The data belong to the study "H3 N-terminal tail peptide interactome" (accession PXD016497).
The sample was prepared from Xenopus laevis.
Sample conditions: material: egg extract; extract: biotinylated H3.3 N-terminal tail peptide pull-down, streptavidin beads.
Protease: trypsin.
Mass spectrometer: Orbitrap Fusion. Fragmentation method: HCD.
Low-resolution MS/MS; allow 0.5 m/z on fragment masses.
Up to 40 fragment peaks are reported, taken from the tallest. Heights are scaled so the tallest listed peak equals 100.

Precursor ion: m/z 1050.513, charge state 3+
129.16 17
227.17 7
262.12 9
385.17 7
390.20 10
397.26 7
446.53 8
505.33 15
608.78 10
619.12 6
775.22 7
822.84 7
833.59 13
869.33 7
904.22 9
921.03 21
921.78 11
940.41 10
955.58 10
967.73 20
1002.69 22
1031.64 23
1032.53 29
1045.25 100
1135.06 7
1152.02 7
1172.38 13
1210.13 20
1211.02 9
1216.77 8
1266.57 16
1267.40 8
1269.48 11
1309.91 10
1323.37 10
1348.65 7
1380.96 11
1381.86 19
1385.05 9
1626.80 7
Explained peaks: y1-H2O = 129.16, y2 = 262.12, b3 = 385.17, y3 = 390.20, y4 = 505.33, y10(2+) = 608.78, b23(3+) = 921.03, b8 = 955.58, b16(2+) or y16-H2O(2+) = 967.73, b17(2+) = 1031.64, b20(2+) = 1210.13, y10 = 1216.77, b21(2+) = 1266.57, b22(2+) = 1323.37, b23(2+) = 1380.96
ID: EVRPNIMDRSNEYSIEKPMEILDQDK
Estimated probability: 0.90
Formula: C133H217N37O47S2; Calculated mass: 3148.5169 Da; Explained intensity: 37%; Bonds covered: 9 of 25; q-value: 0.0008; Residues whose order the peaks leave open: E1-R3, P4-D8, R9-E16, P18-E20, D25-K26